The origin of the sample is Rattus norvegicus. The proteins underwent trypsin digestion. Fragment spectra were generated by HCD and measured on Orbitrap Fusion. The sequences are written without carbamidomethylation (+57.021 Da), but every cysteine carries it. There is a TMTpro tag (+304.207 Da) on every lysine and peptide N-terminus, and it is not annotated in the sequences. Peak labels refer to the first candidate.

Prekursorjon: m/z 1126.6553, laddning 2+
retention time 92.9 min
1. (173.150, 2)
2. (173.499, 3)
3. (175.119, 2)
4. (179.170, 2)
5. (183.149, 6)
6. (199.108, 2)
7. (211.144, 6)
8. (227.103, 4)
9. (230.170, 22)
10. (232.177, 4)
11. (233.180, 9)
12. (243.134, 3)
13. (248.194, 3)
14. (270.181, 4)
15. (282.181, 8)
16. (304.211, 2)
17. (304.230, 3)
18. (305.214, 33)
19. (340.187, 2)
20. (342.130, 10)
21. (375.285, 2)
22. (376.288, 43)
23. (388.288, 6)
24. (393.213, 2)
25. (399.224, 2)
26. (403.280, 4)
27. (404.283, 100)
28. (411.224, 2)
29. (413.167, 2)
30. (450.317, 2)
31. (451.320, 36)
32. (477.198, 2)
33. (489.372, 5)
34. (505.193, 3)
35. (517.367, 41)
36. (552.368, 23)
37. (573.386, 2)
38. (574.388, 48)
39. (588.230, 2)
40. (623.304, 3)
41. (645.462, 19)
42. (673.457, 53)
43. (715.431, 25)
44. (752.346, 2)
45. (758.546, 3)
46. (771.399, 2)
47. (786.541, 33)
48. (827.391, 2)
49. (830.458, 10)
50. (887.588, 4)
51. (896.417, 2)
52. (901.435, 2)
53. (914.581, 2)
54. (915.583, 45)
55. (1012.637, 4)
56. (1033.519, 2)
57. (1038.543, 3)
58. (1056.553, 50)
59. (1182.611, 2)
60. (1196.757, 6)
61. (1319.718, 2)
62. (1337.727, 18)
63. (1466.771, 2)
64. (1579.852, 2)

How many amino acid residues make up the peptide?
Residues: 15.

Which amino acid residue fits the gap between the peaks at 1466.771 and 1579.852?
It works out to 113.081, which fits leucine or isoleucine (L/I) (residue mass 113.084).

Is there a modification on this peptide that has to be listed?
No modification to report.

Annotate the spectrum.
451.320 [y1+ +K], 552.368 [y2+ +T], 715.431 [y3+ +Y], 830.458 [y4+ +D], 1056.553 [y6+ +PE], 1337.727 [y9+ +PLA], 1466.771 [y10+ +E], 1579.852 [y11+ +L], 404.283 [b1+ +V], 517.367 [b2+ +I], 574.388 [b3+ +G], 673.457 [b4+ +V], 786.541 [b5+ +L], 915.583 [b6+ +E], 1012.637 [b7+ +P], 1196.757 [b9+ +LA], 1038.543 [y6-H2O+], 1319.718 [y9-H2O+], 376.288 [a1+], 489.372 [a2+], 645.462 [a4+], 758.546 [a5+], 887.588 [a6+], 183.149 [int. PL-CO], 199.108 [int. EP-CO], 211.144 [int. PL], 227.103 [int. EP], 243.134 [int. LE], 270.181 [int. IGV], 282.181 [int. PLA], 340.187 [int. LEP], 342.130 [int. PED], 399.224 [int. GVLE], 411.224 [int. EPLA], 413.167 [int. APED], 505.193 [int. PEDY], 623.304 [int. PLAPED], 305.214 [whole tag]

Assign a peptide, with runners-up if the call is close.
VIGVLEPLAPEDYTK (near certain)